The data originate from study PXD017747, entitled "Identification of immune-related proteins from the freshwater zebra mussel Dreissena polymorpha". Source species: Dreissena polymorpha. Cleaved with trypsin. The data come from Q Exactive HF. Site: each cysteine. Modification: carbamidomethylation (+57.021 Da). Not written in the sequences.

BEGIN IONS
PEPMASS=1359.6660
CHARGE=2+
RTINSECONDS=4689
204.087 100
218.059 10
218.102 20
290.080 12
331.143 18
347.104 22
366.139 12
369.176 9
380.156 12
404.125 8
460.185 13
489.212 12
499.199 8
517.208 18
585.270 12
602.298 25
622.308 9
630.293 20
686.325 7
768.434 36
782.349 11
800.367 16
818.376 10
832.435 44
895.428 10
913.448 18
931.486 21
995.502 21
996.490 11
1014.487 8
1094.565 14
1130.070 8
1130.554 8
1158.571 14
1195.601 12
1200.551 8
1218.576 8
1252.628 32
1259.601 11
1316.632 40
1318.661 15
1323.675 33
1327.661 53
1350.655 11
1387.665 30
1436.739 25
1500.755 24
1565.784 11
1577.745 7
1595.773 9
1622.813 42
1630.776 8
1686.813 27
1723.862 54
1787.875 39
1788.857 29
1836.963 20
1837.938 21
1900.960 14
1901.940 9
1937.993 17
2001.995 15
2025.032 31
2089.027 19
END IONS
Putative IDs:
* LGCEGLSTLTGELAGTYYPLRGM[Oxidation]DK - 99%
Modifications: oxidation on M23
Formula: C117H188N30O40S2
Intensity explained: 68%
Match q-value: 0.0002
Protein match: Arginine kinase (DPMN_045310, A0A9D4I1A3)
Fragment annotation: {"1723.862": "y16-CH4SO", "1327.661": "p-CH4SO²⁺", "832.435": "y7", "1622.813": "y15-CH4SO", "1316.632": "y11", "1787.875": "y16", "768.434": "y7-CH4SO", "1323.675": "y12-CH4SO", "1252.628": "y11-CH4SO", "2025.032": "y19-CH4SO", "1387.665": "y12", "1686.813": "y15", "602.298": "a6", "1500.755": "y13", "347.104": "internal GCE", "995.502": "y8", "1836.963": "y17-CH4SO", "630.293": "b6", "2089.027": "y19", "517.208": "b5", "331.143": "b3", "913.448": "b9-H2O", "1937.993": "y18-CH4SO", "800.367": "b8-H2O", "2001.995": "y18", "1094.565": "y9-CH4SO", "1158.571": "y9", "1900.960": "y17", "460.185": "b4", "489.212": "a5", "1350.655": "p-H2O²⁺", "1259.601": "y10", "818.376": "b8", "622.308": "y5", "1014.487": "b10-H2O", "1218.576": "b12", "499.199": "b5-H2O", "1130.070": "y21²⁺", "1200.551": "b12-H2O", "404.125": "internal GCEG"}